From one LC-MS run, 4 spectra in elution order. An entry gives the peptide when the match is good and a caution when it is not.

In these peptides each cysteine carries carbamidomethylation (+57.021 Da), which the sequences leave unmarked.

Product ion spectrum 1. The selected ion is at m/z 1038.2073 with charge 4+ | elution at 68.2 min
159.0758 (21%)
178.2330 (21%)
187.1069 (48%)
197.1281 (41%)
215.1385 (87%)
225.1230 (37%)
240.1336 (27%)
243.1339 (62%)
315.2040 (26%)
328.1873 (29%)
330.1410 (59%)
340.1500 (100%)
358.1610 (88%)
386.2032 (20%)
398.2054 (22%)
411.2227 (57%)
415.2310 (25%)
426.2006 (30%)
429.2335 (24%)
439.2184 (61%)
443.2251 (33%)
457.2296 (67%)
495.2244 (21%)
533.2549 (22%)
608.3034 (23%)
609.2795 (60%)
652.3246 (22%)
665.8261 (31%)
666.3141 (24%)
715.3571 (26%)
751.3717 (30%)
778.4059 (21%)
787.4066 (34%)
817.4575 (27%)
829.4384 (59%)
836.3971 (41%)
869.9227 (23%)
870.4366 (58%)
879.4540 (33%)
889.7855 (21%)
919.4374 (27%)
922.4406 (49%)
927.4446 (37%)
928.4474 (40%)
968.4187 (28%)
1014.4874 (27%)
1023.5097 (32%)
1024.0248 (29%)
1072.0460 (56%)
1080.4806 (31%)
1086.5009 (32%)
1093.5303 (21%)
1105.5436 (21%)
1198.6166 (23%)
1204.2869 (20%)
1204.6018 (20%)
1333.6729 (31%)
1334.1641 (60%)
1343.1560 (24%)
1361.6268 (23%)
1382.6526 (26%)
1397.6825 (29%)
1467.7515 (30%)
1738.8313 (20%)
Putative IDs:
  EIDVLEFGESAPAASKENSAAPS(+79.97)PGRPQS(+79.97)AS(+79.97)PAKEEQK [very low, 20%]
  EIDVLEFGES(+79.97)APAASKENSAAPSPGRPQS(+79.97)AS(+79.97)PAKEEQK [very low, 15%]
  EIDVLEFGESAPAASKENS(+79.97)AAPSPGRPQS(+79.97)AS(+79.97)PAKEEQK [very low, 5%]
  EIDVLEFGESAPAAS(+79.97)KENSAAPSPGRPQS(+79.97)AS(+79.97)PAKEEQK [very low, 5%]
  anything else [low, 55%]
Explained peaks, taking the likeliest candidate:
159.0758 (21%) [unassigned]
178.2330 (21%) [unassigned]
187.1069 (48%) [unassigned]
197.1281 (41%) [unassigned]
215.1385 (87%) [a2]
225.1230 (37%) [b2-H2O]
240.1336 (27%) [internal APA]
243.1339 (62%) [b2]
315.2040 (26%) [unassigned]
328.1873 (29%) [internal IDV]
330.1410 (59%) [unassigned]
340.1500 (100%) [b3-H2O]
358.1610 (88%) [b3]
386.2032 (20%) [y3-H2O]
398.2054 (22%) [unassigned]
411.2227 (57%) [unassigned]
415.2310 (25%) [unassigned]
426.2006 (30%) [unassigned]
429.2335 (24%) [a4]
439.2184 (61%) [b4-H2O]
443.2251 (33%) [unassigned]
457.2296 (67%) [b4]
495.2244 (21%) [unassigned]
533.2549 (22%) [y4]
608.3034 (23%) [unassigned]
609.2795 (60%) [unassigned]
652.3246 (22%) [unassigned]
665.8261 (31%) [unassigned]
666.3141 (24%) [unassigned]
715.3571 (26%) [y6-NH3]
751.3717 (30%) [unassigned]
778.4059 (21%) [unassigned]
787.4066 (34%) [unassigned]
817.4575 (27%) [unassigned]
829.4384 (59%) [y7]
836.3971 (41%) [y15-H3PO4²⁺]
869.9227 (23%) [unassigned]
870.4366 (58%) [unassigned]
879.4540 (33%) [unassigned]
889.7855 (21%) [unassigned]
919.4374 (27%) [unassigned]
922.4406 (49%) [unassigned]
927.4446 (37%) [unassigned]
928.4474 (40%) [unassigned]
968.4187 (28%) [y17-H3PO4²⁺]
1014.4874 (27%) [b9-H2O]
1023.5097 (32%) [unassigned]
1024.0248 (29%) [unassigned]
1072.0460 (56%) [unassigned]
1080.4806 (31%) [unassigned]
1086.5009 (32%) [unassigned]
1093.5303 (21%) [unassigned]
1105.5436 (21%) [unassigned]
1198.6166 (23%) [unassigned]
1204.2869 (20%) [unassigned]
1204.6018 (20%) [unassigned]
1333.6729 (31%) [unassigned]
1334.1641 (60%) [unassigned]
1343.1560 (24%) [unassigned]
1361.6268 (23%) [unassigned]
1382.6526 (26%) [unassigned]
1397.6825 (29%) [unassigned]
1467.7515 (30%) [unassigned]
1738.8313 (20%) [unassigned]

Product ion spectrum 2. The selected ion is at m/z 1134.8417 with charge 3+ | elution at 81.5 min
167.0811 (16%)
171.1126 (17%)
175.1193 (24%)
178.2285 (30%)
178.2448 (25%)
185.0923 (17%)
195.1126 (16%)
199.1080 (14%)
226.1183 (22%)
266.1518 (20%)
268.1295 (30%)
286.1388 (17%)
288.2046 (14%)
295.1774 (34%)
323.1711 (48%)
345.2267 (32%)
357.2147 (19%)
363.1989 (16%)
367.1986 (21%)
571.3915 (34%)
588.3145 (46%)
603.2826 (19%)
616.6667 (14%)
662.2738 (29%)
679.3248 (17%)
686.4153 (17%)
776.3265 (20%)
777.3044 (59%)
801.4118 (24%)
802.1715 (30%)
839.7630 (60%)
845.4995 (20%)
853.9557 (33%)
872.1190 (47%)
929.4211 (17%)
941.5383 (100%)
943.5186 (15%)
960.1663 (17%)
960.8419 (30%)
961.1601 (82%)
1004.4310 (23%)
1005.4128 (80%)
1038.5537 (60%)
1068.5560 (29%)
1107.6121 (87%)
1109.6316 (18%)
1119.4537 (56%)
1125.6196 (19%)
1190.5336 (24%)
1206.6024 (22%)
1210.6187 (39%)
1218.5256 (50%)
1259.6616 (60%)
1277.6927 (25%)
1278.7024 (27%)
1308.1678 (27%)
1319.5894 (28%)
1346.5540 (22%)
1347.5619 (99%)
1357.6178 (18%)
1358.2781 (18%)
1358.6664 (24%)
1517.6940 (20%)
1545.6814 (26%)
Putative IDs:
  RDTSSN(+0.98)DINGGVEPTPS(+79.97)TVS(+79.97)TPSPSADLLGLR isolated at M+1 [fairly high, 85%]
  RDTSSNDIN(+0.98)GGVEPTPS(+79.97)TVS(+79.97)TPSPSADLLGLR isolated at M+1 [very low, 5%]
Formula: C134H223N39O60P2
Backbone bonds with an ion: 11 of 31
Explained peaks, taking the likeliest candidate:
167.0811 (16%) [unassigned]
171.1126 (17%) [unassigned]
175.1193 (24%) [y1]
178.2285 (30%) [unassigned]
178.2448 (25%) [unassigned]
185.0923 (17%) [unassigned]
195.1126 (16%) [unassigned]
199.1080 (14%) [unassigned]
226.1183 (22%) [unassigned]
266.1518 (20%) [unassigned]
268.1295 (30%) [internal GVE-H2O]
286.1388 (17%) [internal GVE]
288.2046 (14%) [y2]
295.1774 (34%) [unassigned]
323.1711 (48%) [unassigned]
345.2267 (32%) [y3]
357.2147 (19%) [unassigned]
363.1989 (16%) [unassigned]
367.1986 (21%) [unassigned]
571.3915 (34%) [y5]
588.3145 (46%) [unassigned]
603.2826 (19%) [unassigned]
616.6667 (14%) [unassigned]
662.2738 (29%) [b6]
679.3248 (17%) [unassigned]
686.4153 (17%) [y6]
776.3265 (20%) [unassigned]
777.3044 (59%) [b7]
801.4118 (24%) [unassigned]
802.1715 (30%) [unassigned]
839.7630 (60%) [unassigned]
845.4995 (20%) [unassigned]
853.9557 (33%) [unassigned]
872.1190 (47%) [unassigned]
929.4211 (17%) [y17²⁺]
941.5383 (100%) [y9]
943.5186 (15%) [unassigned]
960.1663 (17%) [unassigned]
960.8419 (30%) [unassigned]
961.1601 (82%) [unassigned]
1004.4310 (23%) [b9]
1005.4128 (80%) [unassigned]
1038.5537 (60%) [unassigned]
1068.5560 (29%) [unassigned]
1107.6121 (87%) [y11-H2O]
1109.6316 (18%) [unassigned]
1119.4537 (56%) [unassigned]
1125.6196 (19%) [y11]
1190.5336 (24%) [y23-H2O²⁺]
1206.6024 (22%) [unassigned]
1210.6187 (39%) [unassigned]
1218.5256 (50%) [unassigned]
1259.6616 (60%) [unassigned]
1277.6927 (25%) [unassigned]
1278.7024 (27%) [unassigned]
1308.1678 (27%) [unassigned]
1319.5894 (28%) [unassigned]
1346.5540 (22%) [unassigned]
1347.5619 (99%) [unassigned]
1357.6178 (18%) [unassigned]
1358.2781 (18%) [unassigned]
1358.6664 (24%) [unassigned]
1517.6940 (20%) [unassigned]
1545.6814 (26%) [unassigned]

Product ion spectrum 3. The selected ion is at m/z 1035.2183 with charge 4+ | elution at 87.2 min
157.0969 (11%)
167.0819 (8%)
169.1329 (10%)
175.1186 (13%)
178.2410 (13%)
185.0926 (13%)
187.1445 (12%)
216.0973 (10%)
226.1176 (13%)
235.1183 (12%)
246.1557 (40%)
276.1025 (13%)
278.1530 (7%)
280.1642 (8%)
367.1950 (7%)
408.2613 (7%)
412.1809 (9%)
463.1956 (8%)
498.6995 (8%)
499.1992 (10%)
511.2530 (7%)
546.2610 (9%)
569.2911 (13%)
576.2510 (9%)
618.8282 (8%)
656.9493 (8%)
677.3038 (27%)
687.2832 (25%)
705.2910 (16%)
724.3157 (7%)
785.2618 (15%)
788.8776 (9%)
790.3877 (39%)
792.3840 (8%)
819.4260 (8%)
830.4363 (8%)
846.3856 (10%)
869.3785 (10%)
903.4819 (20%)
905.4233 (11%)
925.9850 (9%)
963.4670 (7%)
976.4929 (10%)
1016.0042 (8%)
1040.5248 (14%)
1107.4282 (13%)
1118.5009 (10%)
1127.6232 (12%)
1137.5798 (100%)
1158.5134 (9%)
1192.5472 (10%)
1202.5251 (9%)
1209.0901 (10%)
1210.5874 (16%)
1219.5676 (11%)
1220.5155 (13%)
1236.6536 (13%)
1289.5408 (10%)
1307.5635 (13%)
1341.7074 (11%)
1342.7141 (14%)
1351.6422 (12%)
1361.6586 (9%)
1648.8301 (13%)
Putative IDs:
  EPS(+79.97)GNHTPPQLS(+79.97)PSLSQSTYTTGGSLDVPHIIMQGDAR isolated at M+2 [very low, 20%]
  EPSGNHT(+79.97)PPQLS(+79.97)PSLSQSTYTTGGSLDVPHIIMQGDAR isolated at M+2 [very low, 15%]
  EPS(+79.97)GNHT(+79.97)PPQLSPSLSQSTYTTGGSLDVPHIIMQGDAR isolated at M+2 [very low, 10%]
  EPS(+79.97)GNHTPPQLSPS(+79.97)LSQSTYTTGGSLDVPHIIMQGDAR isolated at M+2 [very low, 5%]
  anything else [low, 50%]
Explained peaks, taking the likeliest candidate:
157.0969 (11%) [internal PS-CO]
167.0819 (8%) [internal PS-H2O]
169.1329 (10%) [unassigned]
175.1186 (13%) [y1]
178.2410 (13%) [unassigned]
185.0926 (13%) [internal PS]
187.1445 (12%) [unassigned]
216.0973 (10%) [internal SQ]
226.1176 (13%) [internal PQ]
235.1183 (12%) [internal PH]
246.1557 (40%) [y2]
276.1025 (13%) [unassigned]
278.1530 (7%) [unassigned]
280.1642 (8%) [unassigned]
367.1950 (7%) [unassigned]
408.2613 (7%) [unassigned]
412.1809 (9%) [unassigned]
463.1956 (8%) [unassigned]
498.6995 (8%) [unassigned]
499.1992 (10%) [b9²⁺]
511.2530 (7%) [unassigned]
546.2610 (9%) [y5]
569.2911 (13%) [y10²⁺]
576.2510 (9%) [unassigned]
618.8282 (8%) [y11²⁺]
656.9493 (8%) [unassigned]
677.3038 (27%) [y6]
687.2832 (25%) [unassigned]
705.2910 (16%) [b7-H3PO4]
724.3157 (7%) [unassigned]
785.2618 (15%) [b7-H2O]
788.8776 (9%) [unassigned]
790.3877 (39%) [y7]
792.3840 (8%) [unassigned]
819.4260 (8%) [unassigned]
830.4363 (8%) [unassigned]
846.3856 (10%) [b16-H3PO4²⁺]
869.3785 (10%) [unassigned]
903.4819 (20%) [y8]
905.4233 (11%) [unassigned]
925.9850 (9%) [unassigned]
963.4670 (7%) [unassigned]
976.4929 (10%) [unassigned]
1016.0042 (8%) [y19²⁺]
1040.5248 (14%) [y9]
1107.4282 (13%) [b10-H2O]
1118.5009 (10%) [unassigned]
1127.6232 (12%) [unassigned]
1137.5798 (100%) [y10]
1158.5134 (9%) [unassigned]
1192.5472 (10%) [unassigned]
1202.5251 (9%) [unassigned]
1209.0901 (10%) [y23-NH3²⁺]
1210.5874 (16%) [unassigned]
1219.5676 (11%) [unassigned]
1220.5155 (13%) [b11-H2O]
1236.6536 (13%) [y11]
1289.5408 (10%) [unassigned]
1307.5635 (13%) [unassigned]
1341.7074 (11%) [unassigned]
1342.7141 (14%) [unassigned]
1351.6422 (12%) [unassigned]
1361.6586 (9%) [unassigned]
1648.8301 (13%) [y16-NH3]

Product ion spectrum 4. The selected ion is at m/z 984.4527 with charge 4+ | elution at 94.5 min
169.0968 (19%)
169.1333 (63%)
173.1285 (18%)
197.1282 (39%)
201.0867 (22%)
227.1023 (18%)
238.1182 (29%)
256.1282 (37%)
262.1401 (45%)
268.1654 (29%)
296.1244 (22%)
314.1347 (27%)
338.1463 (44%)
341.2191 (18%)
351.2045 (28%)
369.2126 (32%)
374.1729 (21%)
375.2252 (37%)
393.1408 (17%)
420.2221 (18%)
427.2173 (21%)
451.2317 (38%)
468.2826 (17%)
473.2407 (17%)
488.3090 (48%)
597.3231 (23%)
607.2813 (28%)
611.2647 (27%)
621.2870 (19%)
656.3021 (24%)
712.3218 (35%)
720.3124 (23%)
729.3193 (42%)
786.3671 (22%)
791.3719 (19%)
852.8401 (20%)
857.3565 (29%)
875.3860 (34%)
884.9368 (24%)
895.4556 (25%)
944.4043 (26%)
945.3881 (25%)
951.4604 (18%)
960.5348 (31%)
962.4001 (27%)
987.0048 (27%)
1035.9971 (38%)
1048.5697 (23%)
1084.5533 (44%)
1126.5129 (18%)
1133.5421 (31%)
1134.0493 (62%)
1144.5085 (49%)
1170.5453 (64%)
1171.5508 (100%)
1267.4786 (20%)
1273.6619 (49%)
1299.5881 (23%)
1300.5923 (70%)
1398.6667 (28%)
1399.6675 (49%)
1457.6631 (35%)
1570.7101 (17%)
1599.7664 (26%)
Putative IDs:
  AEHICTYSLS(+79.97)PSELPVASVEKDS(+79.97)PESPFEVIIDK isolated at M+1 [low, 50%]
  AEHICTYSLS(+79.97)PSELPVAS(+79.97)VEKDSPESPFEVIIDK isolated at M+1 [very low, 35%]
  anything else [very low, 15%]
Explained peaks, taking the likeliest candidate:
169.0968 (19%) [unassigned]
169.1333 (63%) [unassigned]
173.1285 (18%) [unassigned]
197.1282 (39%) [unassigned]
201.0867 (22%) [b2]
227.1023 (18%) [unassigned]
238.1182 (29%) [unassigned]
256.1282 (37%) [unassigned]
262.1401 (45%) [y2]
268.1654 (29%) [internal PVA]
296.1244 (22%) [internal PSE-H2O]
314.1347 (27%) [internal PSE]
338.1463 (44%) [b3]
341.2191 (18%) [unassigned]
351.2045 (28%) [unassigned]
369.2126 (32%) [unassigned]
374.1729 (21%) [internal PFE]
375.2252 (37%) [y3]
393.1408 (17%) [unassigned]
420.2221 (18%) [unassigned]
427.2173 (21%) [internal PSEL]
451.2317 (38%) [b4]
468.2826 (17%) [unassigned]
473.2407 (17%) [internal PFEV]
488.3090 (48%) [y4]
597.3231 (23%) [unassigned]
607.2813 (28%) [unassigned]
611.2647 (27%) [b5]
621.2870 (19%) [b11-H3PO4²⁺]
656.3021 (24%) [unassigned]
712.3218 (35%) [b6]
720.3124 (23%) [unassigned]
729.3193 (42%) [b13-H3PO4²⁺]
786.3671 (22%) [unassigned]
791.3719 (19%) [unassigned]
852.8401 (20%) [unassigned]
857.3565 (29%) [b7-H2O]
875.3860 (34%) [b7]
884.9368 (24%) [unassigned]
895.4556 (25%) [unassigned]
944.4043 (26%) [b8-H2O]
945.3881 (25%) [unassigned]
951.4604 (18%) [unassigned]
960.5348 (31%) [y8]
962.4001 (27%) [b8]
987.0048 (27%) [unassigned]
1035.9971 (38%) [unassigned]
1048.5697 (23%) [unassigned]
1084.5533 (44%) [y20-H3PO4²⁺]
1126.5129 (18%) [unassigned]
1133.5421 (31%) [y20²⁺]
1134.0493 (62%) [y20²⁺+i]
1144.5085 (49%) [b10-H3PO4]
1170.5453 (64%) [unassigned]
1171.5508 (100%) [unassigned]
1267.4786 (20%) [unassigned]
1273.6619 (49%) [y11]
1299.5881 (23%) [unassigned]
1300.5923 (70%) [unassigned]
1398.6667 (28%) [unassigned]
1399.6675 (49%) [unassigned]
1457.6631 (35%) [b13-H3PO4]
1570.7101 (17%) [b14-H3PO4]
1599.7664 (26%) [unassigned]

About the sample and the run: The sample was taken from Mus musculus. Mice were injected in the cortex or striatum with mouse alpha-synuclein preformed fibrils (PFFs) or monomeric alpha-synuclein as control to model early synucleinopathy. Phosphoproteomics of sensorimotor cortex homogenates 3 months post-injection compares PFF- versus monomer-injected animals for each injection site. Protease used: trypsin. Mass spectrometer: Orbitrap Fusion Lumos. Fragmentation method: HCD.